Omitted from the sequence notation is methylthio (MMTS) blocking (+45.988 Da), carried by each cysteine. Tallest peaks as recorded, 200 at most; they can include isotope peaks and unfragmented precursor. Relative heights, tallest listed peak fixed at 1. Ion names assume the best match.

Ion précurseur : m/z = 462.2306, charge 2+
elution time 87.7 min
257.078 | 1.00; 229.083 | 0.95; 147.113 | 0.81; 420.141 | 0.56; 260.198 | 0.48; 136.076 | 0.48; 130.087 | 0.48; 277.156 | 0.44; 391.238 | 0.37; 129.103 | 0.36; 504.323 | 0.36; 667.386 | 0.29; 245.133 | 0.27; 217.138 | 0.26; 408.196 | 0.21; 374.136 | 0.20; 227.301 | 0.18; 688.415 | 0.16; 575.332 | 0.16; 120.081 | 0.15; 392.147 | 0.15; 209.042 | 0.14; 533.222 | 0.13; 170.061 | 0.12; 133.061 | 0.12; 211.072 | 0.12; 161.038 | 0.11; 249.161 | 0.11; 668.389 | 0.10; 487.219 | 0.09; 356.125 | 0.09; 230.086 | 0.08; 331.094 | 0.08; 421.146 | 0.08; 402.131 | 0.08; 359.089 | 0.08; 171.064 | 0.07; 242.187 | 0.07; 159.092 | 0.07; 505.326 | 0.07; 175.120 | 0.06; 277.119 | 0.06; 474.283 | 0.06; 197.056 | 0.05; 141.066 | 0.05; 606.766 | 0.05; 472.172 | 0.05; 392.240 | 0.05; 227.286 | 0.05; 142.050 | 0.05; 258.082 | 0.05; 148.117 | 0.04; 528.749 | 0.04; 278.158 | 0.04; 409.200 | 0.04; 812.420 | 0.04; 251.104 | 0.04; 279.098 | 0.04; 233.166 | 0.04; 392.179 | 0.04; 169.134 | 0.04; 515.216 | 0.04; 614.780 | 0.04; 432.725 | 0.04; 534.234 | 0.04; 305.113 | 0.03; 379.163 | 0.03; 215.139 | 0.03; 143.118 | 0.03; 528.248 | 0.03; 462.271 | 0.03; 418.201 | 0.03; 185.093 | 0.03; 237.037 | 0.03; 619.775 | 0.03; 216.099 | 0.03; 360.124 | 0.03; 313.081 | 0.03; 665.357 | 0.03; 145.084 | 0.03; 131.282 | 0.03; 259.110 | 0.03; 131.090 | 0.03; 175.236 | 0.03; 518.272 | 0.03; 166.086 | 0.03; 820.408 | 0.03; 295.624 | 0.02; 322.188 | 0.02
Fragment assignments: 147.113 = y1, 260.198 = y2, 391.238 = y3, 504.323 = y4, 667.386 = y5, 142.050 = b1, 257.078 = b2, 420.141 = b3, 533.222 = b4, 129.103 = y1-H2O, 130.087 = y1-NH3, 242.187 = y2-H2O, 402.131 = b3-H2O, 515.216 = b4-H2O, 229.083 = a2, 392.147 = a3, 217.138 = LM-CO internal, 245.133 = LM internal, 249.161 = YL-CO internal, 251.104 = DY-CO internal, 277.156 = YL internal, 279.098 = DY internal, 408.196 = YLM internal, 136.076 = imm(Y), 131.090 = y1-NH3+i, 148.117 = y1+i, 230.086 = a2+i, 258.082 = b2+i, 278.158 = YL internal+i, 392.240 = y3+i, 409.200 = YLM internal+i, 421.146 = b3+i, 505.326 = y4+i, 668.389 = y5+i
Assignment: [Delta:H(2)C(2)]-DDYLMIK
P(correct): 85%
Theoretical neutral mass: 922.4470 Da | Mass error: -0.4 ppm | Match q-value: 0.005 | Order not fixed by the main ion series: none

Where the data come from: Taxonomy: Arabidopsis thaliana. Cleavage enzyme: trypsin. The fragmentation method was HCD, and the measurements were made on Orbitrap Exploris 480.